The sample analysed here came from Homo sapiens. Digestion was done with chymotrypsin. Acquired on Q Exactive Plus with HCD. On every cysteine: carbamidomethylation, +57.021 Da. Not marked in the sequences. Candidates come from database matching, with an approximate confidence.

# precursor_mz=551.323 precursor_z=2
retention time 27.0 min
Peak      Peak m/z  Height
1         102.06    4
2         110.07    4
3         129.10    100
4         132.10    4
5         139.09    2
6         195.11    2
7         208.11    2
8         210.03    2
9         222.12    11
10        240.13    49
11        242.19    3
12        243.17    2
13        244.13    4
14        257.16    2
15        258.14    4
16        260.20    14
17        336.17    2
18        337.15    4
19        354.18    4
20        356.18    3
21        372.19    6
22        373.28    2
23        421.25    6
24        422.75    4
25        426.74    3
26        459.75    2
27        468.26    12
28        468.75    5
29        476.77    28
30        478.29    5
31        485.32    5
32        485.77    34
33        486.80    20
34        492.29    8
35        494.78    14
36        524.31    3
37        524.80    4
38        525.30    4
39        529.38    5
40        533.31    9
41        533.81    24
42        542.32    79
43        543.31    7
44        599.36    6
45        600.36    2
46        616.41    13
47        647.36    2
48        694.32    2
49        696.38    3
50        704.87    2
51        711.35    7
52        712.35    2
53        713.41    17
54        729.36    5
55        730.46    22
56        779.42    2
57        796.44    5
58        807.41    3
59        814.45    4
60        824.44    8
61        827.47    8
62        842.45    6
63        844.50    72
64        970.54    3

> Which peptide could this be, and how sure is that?
EKNNSRIKL
Confidence: confident, 99%

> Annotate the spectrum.
y1 = 132.10, y2 = 260.20, y3 = 373.28, y4 = 529.38, y5 = 616.41, y6 = 730.46, y7 = 844.50, y7++ = 422.75, y8++ = 486.80, b2 = 258.14, b3 = 372.19, b6 = 729.36, b7 = 842.45, b8 = 970.54, b8++ = 485.77, y2-H2O = 242.19, y2-NH3 = 243.17, y7-NH3 = 827.47, y8-NH3++ = 478.29, b2-H2O = 240.13, b3-H2O = 354.18, b6-H2O = 711.35, b6-H2O++ = 356.18, b7-H2O = 824.44, b8-H2O++ = 476.77, a1 = 102.06, a7 = 814.45, precursor-H2O++ = 542.32, SRIK internal = 485.32

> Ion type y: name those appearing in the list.
y1, y2, y3, y4, y5, y6, y7 and y8.